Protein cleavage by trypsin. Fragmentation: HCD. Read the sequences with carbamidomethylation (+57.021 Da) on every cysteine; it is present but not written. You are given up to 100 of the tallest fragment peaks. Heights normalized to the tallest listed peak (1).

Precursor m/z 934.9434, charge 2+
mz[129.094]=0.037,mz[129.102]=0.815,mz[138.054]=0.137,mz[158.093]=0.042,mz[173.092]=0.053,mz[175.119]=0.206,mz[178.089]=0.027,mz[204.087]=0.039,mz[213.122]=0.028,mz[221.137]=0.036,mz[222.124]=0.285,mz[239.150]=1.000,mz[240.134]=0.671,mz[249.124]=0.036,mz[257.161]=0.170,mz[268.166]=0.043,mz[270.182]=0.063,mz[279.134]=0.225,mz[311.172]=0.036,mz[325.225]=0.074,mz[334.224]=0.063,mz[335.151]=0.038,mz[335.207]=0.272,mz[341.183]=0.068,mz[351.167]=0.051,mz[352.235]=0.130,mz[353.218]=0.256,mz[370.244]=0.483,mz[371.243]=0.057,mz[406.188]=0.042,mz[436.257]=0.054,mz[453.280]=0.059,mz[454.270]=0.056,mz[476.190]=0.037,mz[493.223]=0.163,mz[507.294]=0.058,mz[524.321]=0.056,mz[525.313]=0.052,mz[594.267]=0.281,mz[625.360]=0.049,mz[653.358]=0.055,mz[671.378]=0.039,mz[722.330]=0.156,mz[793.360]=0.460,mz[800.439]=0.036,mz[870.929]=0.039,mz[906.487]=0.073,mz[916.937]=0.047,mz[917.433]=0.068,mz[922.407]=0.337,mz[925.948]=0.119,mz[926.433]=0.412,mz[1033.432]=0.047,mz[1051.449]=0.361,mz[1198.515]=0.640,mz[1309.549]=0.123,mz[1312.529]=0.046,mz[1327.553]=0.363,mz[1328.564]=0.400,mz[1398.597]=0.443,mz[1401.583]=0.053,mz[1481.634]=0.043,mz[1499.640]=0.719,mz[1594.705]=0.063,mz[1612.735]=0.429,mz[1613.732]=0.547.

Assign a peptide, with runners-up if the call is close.
QKLTAEFEEAQTSACR
Confidence: high

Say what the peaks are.
  158.093 y1-NH3
  173.092 int. TA
  175.119 y1
  239.150 b2-H2O
  240.134 b2-NH3
  257.161 b2
  335.151 y2
  352.235 b3-H2O
  353.218 b3-NH3
  370.244 b3
  406.188 y3
  453.280 b4-H2O
  454.270 b4-NH3
  476.190 y4-NH3
  493.223 y4
  524.321 b5-H2O
  525.313 b5-NH3
  594.267 y5
  653.358 b6-H2O
  671.378 b6
  722.330 y6
  793.360 y7
  800.439 b7-H2O
  870.929 y15++
  922.407 y8
  925.948 parent-H2O++
  926.433 parent-NH3++
  1033.432 y9-H2O
  1051.449 y9
  1198.515 y10
  1309.549 y11-H2O
  1327.553 y11
  1328.564 y11 isotope
  1398.597 y12
  1481.634 y13-H2O
  1499.640 y13
  1594.705 y14-H2O
  1612.735 y14
  1613.732 y14 isotope